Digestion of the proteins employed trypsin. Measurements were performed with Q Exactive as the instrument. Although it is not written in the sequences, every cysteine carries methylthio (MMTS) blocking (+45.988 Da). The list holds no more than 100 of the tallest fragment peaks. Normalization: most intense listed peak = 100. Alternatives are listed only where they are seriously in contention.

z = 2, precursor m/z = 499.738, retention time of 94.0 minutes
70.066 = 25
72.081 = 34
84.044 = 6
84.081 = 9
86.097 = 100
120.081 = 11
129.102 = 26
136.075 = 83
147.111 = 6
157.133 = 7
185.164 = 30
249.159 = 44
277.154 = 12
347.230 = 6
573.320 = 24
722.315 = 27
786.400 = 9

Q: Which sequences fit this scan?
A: YLCPESLK (0.98)

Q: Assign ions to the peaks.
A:
| m/z | ion |
|---|---|
| 147.111 | y1 |
| 347.230 | y3 |
| 573.320 | y5 |
| 722.315 | y6 |
| 277.154 | b2 |
| 129.102 | y1-H2O |
| 249.159 | a2 |
| 70.066 | immonium P |
| 84.044 | immonium E-H2O |
| 84.081 | immonium K-NH3 |
| 86.097 | immonium L/I |
| 136.075 | immonium Y |

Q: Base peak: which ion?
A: That's immonium L/I at m/z 86.097, in other words the immonium ion of leucine or isoleucine.

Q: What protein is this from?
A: Pantoate--beta-alanine ligase (PAN6, P40459), residues 201 to 208.

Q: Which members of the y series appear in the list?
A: y1, y3, y5 and y6.

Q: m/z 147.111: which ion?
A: Peak m/z 147.111 -> y1: the last residue (K), charge 1+.